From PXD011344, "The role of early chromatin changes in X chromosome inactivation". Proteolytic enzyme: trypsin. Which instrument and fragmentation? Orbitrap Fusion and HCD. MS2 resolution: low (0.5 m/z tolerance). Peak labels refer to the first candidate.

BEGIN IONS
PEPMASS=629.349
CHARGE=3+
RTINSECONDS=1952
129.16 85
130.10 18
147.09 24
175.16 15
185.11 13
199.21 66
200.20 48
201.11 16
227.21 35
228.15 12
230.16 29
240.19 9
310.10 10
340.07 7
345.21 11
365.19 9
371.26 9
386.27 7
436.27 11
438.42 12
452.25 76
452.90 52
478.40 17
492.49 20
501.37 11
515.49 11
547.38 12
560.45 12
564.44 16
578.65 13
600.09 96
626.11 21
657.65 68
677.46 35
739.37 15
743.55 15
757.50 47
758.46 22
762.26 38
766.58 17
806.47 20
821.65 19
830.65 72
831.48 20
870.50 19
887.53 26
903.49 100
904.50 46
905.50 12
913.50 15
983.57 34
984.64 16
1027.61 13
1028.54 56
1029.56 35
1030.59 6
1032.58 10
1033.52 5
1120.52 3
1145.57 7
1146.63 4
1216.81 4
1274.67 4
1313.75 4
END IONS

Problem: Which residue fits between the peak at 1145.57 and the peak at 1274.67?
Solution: The gap amounts to 129.10; the matching residue is glutamate (E) at residue mass 129.04.

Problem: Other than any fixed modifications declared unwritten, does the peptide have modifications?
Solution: No reportable modification.

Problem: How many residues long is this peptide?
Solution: Residue count: 16.

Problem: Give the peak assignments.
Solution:
- 129.16: y1-H2O
- 147.09: y1
- 199.21: a2
- 227.21: b2
- 371.26: b6++
- 436.27: y4
- 452.25: y8++
- 492.49: b8++
- 564.44: y5 or y10-H2O++
- 677.46: y6
- 766.58: y13++
- 806.47: y7
- 830.65: y14++
- 870.50: b15++
- 903.49: y8
- 904.50: y8 13C
- 983.57: b8
- 984.64: b8 13C
- 1032.58: y9
- 1033.52: y9 13C
- 1145.57: y10
- 1146.63: y10 13C
- 1274.67: y11

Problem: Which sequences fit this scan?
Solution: {"LLKEKELEPELQCSVK": 0.99}

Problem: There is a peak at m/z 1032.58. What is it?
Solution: The peak at m/z 1032.58 is y9: the last 9 residues (EPELQCSVK), charge 1+.

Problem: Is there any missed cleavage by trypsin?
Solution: Uncut after K3 and K5; total 2.

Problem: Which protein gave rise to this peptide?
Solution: LINE-1 type transposase domain-containing protein 1 (L1td1, Q587J6), residues 226 to 241.

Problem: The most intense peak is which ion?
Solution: m/z 903.49 = y8; the last 8 residues (PELQCSVK), charge 1+.